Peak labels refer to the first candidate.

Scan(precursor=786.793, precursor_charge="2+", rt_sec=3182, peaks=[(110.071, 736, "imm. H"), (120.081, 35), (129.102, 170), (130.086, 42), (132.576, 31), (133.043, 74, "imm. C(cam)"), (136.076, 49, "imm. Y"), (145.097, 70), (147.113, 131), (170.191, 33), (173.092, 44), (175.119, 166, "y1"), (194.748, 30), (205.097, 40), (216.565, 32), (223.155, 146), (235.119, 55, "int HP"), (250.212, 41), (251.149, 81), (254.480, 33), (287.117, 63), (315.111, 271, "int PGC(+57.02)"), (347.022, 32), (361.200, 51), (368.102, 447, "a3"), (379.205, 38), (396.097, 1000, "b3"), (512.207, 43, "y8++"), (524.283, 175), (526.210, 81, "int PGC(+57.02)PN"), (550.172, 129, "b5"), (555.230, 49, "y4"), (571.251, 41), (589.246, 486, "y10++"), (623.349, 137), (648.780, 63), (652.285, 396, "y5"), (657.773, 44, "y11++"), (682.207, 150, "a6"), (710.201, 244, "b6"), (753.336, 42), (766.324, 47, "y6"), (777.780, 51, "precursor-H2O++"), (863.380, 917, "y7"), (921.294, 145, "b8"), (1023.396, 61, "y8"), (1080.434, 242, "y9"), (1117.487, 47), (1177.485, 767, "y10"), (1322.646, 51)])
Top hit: C(+39.99)DHPGC(+57.02)PNPGC(+57.02)YR
P(correct): 75%
Close rivals: none found

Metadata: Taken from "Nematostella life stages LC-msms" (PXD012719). The analysed material came from Nematostella vectensis. Digestion was done with trypsin. Note that the data were acquired on Q Exactive with HCD fragmentation.